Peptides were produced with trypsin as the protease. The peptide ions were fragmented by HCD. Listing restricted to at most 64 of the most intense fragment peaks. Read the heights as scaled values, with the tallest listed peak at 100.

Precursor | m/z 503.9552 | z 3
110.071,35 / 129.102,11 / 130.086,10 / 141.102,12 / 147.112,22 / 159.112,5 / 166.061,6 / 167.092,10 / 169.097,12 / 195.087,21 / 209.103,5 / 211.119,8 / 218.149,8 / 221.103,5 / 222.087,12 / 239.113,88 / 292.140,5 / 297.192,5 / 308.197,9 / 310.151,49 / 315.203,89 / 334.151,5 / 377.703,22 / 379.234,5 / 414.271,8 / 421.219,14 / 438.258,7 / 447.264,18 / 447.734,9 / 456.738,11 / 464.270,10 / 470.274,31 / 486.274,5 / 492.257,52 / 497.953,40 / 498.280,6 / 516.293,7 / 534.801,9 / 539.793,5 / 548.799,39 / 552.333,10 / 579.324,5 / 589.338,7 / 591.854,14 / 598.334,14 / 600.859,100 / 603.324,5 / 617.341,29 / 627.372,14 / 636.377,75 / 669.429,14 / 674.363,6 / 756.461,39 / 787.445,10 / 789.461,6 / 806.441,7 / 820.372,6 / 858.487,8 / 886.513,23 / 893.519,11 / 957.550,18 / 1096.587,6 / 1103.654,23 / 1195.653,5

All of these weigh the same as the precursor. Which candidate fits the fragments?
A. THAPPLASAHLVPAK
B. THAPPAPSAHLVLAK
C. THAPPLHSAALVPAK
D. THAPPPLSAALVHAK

Answer: C

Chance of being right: 99%
Ion assignments: 110.071 is Imm-H | 129.102 is y1-H2O | 130.086 is y1-NH3 | 141.102 is int(AP-CO) | 147.112 is y1 | 169.097 is int(AP) | 209.103 is int(HA) | 211.119 is a2 | 218.149 is y2 | 221.103 is b2-H2O | 239.113 is b2 | 292.140 is b3-H2O | 297.192 is y3-H2O | 308.197 is int(PPL) | 310.151 is b3 | 315.203 is y3 | 377.703 is b7++ | 379.234 is int(APPL) | 414.271 is y4 | 421.219 is b8++ | 438.258 is y9-H2O++ | 447.264 is y9++ | 447.734 is b9-H2O++ | 456.738 is b9++ | 470.274 is y14+++ | 492.257 is b10++ | 497.953 is p-H2O+++ | 498.280 is p-NH3+++ | 539.793 is b11-H2O++ | 548.799 is b11++ | 552.333 is y11++ | 591.854 is y12-H2O++ | 598.334 is b12++ | 600.859 is y12++ | 603.324 is int(PPLHSA) | 617.341 is b6 | 627.372 is y13-H2O++ | 636.377 is y13++ | 669.429 is y7 | 756.461 is y8 | 893.519 is y9 | 1096.587 is b11 | 1103.654 is y11 | 1195.653 is b12